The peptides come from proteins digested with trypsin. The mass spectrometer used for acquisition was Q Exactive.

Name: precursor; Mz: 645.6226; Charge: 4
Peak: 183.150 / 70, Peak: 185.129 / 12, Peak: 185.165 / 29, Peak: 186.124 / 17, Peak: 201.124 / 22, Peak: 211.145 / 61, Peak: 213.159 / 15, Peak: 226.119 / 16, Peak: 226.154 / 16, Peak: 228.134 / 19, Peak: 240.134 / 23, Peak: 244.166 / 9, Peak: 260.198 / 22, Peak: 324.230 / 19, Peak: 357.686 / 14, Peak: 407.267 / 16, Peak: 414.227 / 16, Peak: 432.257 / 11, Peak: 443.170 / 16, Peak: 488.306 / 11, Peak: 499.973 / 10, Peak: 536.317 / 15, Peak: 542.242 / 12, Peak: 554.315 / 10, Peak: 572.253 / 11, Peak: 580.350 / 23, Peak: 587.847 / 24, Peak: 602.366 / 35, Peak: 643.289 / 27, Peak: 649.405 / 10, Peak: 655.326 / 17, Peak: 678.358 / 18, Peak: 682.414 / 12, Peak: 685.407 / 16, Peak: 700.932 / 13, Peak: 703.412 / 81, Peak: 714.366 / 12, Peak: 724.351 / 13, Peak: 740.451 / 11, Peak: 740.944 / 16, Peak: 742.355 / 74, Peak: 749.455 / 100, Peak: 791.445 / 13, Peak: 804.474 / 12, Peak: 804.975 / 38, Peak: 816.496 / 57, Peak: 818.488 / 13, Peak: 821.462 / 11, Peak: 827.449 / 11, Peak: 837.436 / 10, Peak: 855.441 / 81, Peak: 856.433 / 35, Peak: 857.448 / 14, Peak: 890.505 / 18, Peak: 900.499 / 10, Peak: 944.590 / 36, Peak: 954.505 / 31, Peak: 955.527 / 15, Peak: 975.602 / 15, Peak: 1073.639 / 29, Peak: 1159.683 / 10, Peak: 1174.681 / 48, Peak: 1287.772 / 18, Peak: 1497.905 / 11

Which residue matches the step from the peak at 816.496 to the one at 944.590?
Observed 128.094, residue mass 128.095, matched to lysine (K).

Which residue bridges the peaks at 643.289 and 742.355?
The distance between the peaks is 99.066, which fits the residue mass of valine (V), 99.068.

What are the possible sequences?
SLSM[+15.9949]HAVLVQPLLTEKITGLREK
How sure: almost certain
Other candidates: nothing close

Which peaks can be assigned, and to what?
{"432.257": "y(3)", "602.366": "y(5)", "703.412": "y(6)", "816.496": "y(7)", "944.590": "y(8)", "1073.639": "y(9)", "1174.681": "y(10)", "587.847": "y(10) 2+", "1287.772": "y(11)", "700.932": "y(12) 2+", "1497.905": "y(13)", "749.455": "y(13) 2+", "499.973": "y(13) 3+", "201.124": "b(2)", "572.253": "b(5)", "643.289": "b(6)", "742.355": "b(7)", "855.441": "b(8)", "954.505": "b(9)", "685.407": "y(6)-H2O", "740.451": "y(13)-H2O 2+", "740.944": "y(13)-NH3 2+", "804.474": "y(14)-H2O 2+", "804.975": "y(14)-NH3 2+", "678.358": "b(7)-CH4SO", "724.351": "b(7)-H2O", "791.445": "b(8)-CH4SO", "837.436": "b(8)-H2O", "714.366": "a(7)", "827.449": "a(8)", "183.150": "PL-CO internal", "185.165": "VL-CO internal", "211.145": "PL internal", "213.159": "VL internal", "226.119": "QP internal", "228.134": "VQ internal", "324.230": "PLL internal", "443.170": "SM[+15.9949]HA internal", "682.414": "PLLTEK internal"}

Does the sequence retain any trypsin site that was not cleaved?
2, C-terminal to K16 and R21.

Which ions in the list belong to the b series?
b2, b5, b6, b7, b8 and b9.

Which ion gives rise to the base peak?
You are looking at y(13) 2+ at m/z 749.455, which corresponds to the last 13 residues (PLLTEKITGLREK), charge 2+.

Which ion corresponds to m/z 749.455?
m/z 749.455 is identified as y(13) 2+, representing the last 13 residues (PLLTEKITGLREK), charge 2+.